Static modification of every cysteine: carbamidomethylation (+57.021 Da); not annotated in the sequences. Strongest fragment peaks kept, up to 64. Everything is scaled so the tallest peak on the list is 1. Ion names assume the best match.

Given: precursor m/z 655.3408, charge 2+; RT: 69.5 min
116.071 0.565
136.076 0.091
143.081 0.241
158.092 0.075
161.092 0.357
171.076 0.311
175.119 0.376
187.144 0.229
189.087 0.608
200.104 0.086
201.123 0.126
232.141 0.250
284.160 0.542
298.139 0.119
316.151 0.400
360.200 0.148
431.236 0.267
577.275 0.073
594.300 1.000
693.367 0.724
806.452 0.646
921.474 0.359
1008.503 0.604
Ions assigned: 175.119 is y1 | 232.141 is y2 | 360.200 is y3 | 431.236 is y4 | 594.300 is y5 | 693.367 is y6 | 806.452 is y7 | 921.474 is y8 | 1008.503 is y9 | 189.087 is b2 | 158.092 is y1-17 | 577.275 is y5-17 | 171.076 is b2-18 | 284.160 is b3-18 | 161.092 is a2 | 200.104 is AQ internal | 201.123 is LS internal | 298.139 is LSD-18 internal | 316.151 is LSD internal | 136.076 is Imm-Y
Sequence: STLSDLVYAQGR
Estimated confidence: confident, 99%
Other possibilities: n/a
Calculated mass: 1308.6674 Da
Precursor error: -0.3 ppm
Cleavages seen: 10 of 11
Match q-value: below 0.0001
Neutral mass: 1308.667 Da
Order taken from the database: S1-T2

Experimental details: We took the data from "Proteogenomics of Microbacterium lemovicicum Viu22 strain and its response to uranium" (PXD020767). Sample origin: Microbacterium sp. LEw-1055. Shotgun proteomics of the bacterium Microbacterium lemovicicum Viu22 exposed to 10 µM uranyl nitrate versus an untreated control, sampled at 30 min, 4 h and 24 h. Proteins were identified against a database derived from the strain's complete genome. Proteins separated by SDS-PAGE, bands sliced and digested with trypsin; peptides analysed by nanoLC-MS/MS on a Q Exactive HF with a 180-min gradient. Proteins were cut into peptides with trypsin. The instrument in this experiment was Q Exactive HF.